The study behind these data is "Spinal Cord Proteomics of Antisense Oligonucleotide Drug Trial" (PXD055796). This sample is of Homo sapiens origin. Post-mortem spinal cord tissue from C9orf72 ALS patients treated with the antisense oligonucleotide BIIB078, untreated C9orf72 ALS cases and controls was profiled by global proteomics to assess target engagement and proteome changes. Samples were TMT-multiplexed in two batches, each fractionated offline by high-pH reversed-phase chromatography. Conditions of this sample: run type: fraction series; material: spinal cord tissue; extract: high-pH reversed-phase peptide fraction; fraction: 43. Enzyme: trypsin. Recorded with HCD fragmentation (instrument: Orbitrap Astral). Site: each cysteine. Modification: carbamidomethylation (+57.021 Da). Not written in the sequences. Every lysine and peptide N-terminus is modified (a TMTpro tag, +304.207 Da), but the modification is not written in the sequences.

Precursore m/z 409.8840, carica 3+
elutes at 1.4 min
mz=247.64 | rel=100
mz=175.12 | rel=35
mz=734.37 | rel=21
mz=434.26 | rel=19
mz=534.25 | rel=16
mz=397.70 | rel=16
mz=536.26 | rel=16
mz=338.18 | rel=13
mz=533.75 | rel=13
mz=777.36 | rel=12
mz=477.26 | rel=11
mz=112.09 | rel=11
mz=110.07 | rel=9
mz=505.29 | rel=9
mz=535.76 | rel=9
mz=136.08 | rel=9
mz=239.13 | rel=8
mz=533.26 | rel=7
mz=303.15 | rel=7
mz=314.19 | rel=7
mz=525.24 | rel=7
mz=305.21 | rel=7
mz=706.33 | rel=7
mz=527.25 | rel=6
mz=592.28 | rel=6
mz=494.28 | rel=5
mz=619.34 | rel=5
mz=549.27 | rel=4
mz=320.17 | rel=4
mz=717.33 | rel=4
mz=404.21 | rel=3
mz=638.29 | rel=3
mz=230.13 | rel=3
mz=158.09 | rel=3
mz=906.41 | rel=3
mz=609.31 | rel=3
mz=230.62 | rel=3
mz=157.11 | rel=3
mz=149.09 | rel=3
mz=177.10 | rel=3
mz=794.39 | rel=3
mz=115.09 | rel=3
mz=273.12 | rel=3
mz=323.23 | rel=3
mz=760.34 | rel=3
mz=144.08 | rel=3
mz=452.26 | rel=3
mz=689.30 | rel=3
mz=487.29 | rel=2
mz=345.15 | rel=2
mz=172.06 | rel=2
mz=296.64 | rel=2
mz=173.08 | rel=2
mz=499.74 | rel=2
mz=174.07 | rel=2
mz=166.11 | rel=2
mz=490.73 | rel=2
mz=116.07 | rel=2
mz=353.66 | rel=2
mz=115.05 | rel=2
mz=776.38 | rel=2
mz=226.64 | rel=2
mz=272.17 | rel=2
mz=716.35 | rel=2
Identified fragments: Imm-R-NH3 = 112.09, Imm-Y = 136.08, y1-H2O = 157.11, y1-NH3 = 158.09, y2^2 = 166.11, y1 = 175.12, y3-NH3^2 = 239.13, y3^2 = 247.64, y4-NH3^2 = 296.64, whole tag = 305.21, y2-NH3 = 314.19, int YR = 320.17, y5-NH3^2 = 353.66, y6^2 = 397.70, precursor-NH3^3 = 404.21, b1 = 434.26, y3-NH3 = 477.26, y3 = 494.28, b2 = 505.29, y4-NH3 = 592.28, y4 = 609.31, b3 = 619.34, y5-NH3 = 706.33, b4-H2O = 716.35, b4-NH3 = 717.33, b4 = 734.37, y6-H2O = 776.38, y6-NH3 = 777.36, y6 = 794.39
Top hit: EANDYRR (prob. 0.99)
Elemental formula: C45[13C]7H83N15[15N]2O17
Monoisotopic mass: 1226.6328 Da
Error: -2.2 ppm
Share of listed intensity explained: 65%
Protein: Glial fibrillary acidic protein (GFAP, P14136)
Species: Homo sapiens
Observed mass: 1226.630 Da
Cleavage: one end was not made by the enzyme
Residues the ladder does not order: none